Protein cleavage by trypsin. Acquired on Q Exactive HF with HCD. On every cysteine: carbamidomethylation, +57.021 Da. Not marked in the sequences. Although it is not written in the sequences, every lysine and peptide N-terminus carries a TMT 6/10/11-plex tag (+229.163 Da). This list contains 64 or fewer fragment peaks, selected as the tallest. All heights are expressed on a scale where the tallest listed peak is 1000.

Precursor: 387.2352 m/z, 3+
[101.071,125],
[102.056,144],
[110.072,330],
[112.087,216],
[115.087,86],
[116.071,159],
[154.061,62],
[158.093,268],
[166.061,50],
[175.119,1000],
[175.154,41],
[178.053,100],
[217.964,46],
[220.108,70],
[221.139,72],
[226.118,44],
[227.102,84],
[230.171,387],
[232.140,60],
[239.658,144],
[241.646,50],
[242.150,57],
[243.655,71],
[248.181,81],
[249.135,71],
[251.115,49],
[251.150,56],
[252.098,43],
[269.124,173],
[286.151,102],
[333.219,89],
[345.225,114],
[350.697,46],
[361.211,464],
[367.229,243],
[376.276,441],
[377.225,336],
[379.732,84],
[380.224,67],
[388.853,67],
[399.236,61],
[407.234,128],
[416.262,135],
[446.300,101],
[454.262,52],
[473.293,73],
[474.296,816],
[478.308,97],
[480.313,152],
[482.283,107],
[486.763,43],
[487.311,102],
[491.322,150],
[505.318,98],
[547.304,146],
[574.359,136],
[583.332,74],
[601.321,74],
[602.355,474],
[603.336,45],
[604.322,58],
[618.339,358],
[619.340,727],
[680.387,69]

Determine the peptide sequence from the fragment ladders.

Neutral mass 1158.684 Da (precursor m/z 387.2352, 3+).

With water plus a proton (19.018) as the starting point, the y ladder from the C-terminus reads:
y1 175.119: +156.101 = R
y2 232.140: +57.021 = G
y3 345.225: +113.085 = L/I
y4 482.283: +137.058 = H
y5 583.332: +101.049 = T
y6 680.387: +97.055 = P
Beyond the last y ion, up to the whole peptide (MH+): 479.30 = a gap that may be H + L/I, after taking off the terminal +229.16 (this step gives no order)

The b-ion series, read from the N-terminus, with a start of 1.007 (one proton):
b1 367.229: +366.222 = H with the terminal +229.16
b2 480.313: +113.084 = L/I

The spectrum is assigned to HLPTHIGR, calculated mass 1158.682 Da. These steps cannot tell L from I.

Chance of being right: 0.99
Fragment matches: 110.072 [immonium H]; 112.087 [immonium R-17]; 158.093 [y1-17]; 175.119 [y1]; 230.171 [intact tag]; 232.140 [y2]; 241.646 [y4^2]; 345.225 [y3]; 367.229 [b1]; 399.236 [b5-18^2]; 480.313 [b2]; 482.283 [y4]; 583.332 [y5]; 680.387 [y6]